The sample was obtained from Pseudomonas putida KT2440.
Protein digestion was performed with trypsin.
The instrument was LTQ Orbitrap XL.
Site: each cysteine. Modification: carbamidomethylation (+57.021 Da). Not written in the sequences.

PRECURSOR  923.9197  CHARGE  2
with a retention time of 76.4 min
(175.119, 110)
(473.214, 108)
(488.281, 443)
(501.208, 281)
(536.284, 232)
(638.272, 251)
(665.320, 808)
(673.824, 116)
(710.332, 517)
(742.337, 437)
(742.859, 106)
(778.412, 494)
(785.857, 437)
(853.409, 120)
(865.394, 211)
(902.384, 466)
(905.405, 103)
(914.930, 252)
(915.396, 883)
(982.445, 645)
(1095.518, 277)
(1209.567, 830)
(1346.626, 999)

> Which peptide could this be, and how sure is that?
FESHHNIEYSDEALR [confident, 99%]

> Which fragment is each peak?
175.119 y1, 473.214 a4, 488.281 y4, 501.208 b4, 638.272 b5, 665.320 y11-NH3^2, 673.824 y11^2, 742.337 y12^2, 785.857 y13^2, 853.409 y7, 865.394 b7, 914.930 prec-H2O^2, 915.396 prec-NH3^2, 982.445 y8, 1095.518 y9, 1209.567 y10, 1346.626 y11